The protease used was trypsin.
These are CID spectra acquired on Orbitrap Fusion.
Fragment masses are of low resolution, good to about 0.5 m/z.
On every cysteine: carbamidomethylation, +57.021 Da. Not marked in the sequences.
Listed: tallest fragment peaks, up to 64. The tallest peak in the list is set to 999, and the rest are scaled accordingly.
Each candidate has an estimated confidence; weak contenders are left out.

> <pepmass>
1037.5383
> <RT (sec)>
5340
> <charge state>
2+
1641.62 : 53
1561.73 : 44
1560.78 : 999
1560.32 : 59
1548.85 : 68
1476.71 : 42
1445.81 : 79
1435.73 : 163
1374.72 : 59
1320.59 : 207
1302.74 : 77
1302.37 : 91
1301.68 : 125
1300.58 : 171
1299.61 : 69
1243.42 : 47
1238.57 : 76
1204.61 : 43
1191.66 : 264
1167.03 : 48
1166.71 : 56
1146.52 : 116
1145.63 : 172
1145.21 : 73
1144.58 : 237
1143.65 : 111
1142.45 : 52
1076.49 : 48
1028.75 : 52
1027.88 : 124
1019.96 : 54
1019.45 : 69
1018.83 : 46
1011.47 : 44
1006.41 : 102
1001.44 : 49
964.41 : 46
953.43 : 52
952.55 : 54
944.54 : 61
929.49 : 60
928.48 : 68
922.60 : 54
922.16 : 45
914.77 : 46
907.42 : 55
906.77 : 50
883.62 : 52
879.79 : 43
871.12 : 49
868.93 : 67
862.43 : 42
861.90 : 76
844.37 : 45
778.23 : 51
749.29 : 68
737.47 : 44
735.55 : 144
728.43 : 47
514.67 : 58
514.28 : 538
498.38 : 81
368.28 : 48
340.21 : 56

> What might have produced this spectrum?
ADILLLDEPTNHLDPGNVK
Estimated confidence: firm

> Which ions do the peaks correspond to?
498.38 a5
514.28 y5
737.47 b7-NH3
862.43 y8-NH3
883.62 b8
944.54 y17²⁺
952.55 a9
1076.49 y10-H2O
1191.66 y11
1320.59 y12
1435.73 y13
1445.81 b13
1548.85 y14
1560.78 b14
1561.73 b14 isotope